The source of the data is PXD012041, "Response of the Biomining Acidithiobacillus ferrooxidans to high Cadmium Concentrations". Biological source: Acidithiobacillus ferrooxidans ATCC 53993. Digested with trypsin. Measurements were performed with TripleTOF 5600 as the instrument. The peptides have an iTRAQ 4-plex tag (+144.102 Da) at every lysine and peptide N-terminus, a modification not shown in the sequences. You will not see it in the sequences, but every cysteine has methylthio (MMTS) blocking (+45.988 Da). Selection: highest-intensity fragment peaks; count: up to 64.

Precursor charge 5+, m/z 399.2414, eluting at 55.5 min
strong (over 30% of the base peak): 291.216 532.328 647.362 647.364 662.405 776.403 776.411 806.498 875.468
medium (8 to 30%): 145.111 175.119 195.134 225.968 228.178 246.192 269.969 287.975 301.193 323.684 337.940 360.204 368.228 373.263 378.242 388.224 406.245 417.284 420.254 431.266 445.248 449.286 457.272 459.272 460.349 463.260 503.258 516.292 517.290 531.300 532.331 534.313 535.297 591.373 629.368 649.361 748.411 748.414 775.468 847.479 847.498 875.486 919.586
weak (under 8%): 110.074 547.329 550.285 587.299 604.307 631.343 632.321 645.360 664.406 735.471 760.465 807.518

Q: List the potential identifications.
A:
#1 KDDEVVVLAGKDK (prob. 0.99)

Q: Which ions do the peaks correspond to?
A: tag ion = 145.111; y1 = 291.216; y4++ = 368.228; y2-H2O = 388.224; y2 = 406.245; y10+++ = 449.286; internal AGKD = 516.292; b2 = 532.331; b9++ = 629.368; b3 = 647.362; b10-NH3++ = 649.361; y10-H2O++ = 664.406; y4 = 735.471; a4 = 748.411; b4 = 776.403; y5 = 806.498; a5 = 847.479; b5 = 875.468; y6 = 919.586

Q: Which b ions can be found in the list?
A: b2, b3, b4, b5 and b9.

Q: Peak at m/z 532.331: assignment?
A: The annotation at m/z 532.331 is b2, which stands for the first 2 residues (KD), charge 1+.

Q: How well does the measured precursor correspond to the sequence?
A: The theoretical value, m/z 399.2423, yields a relative error of -2.2 ppm.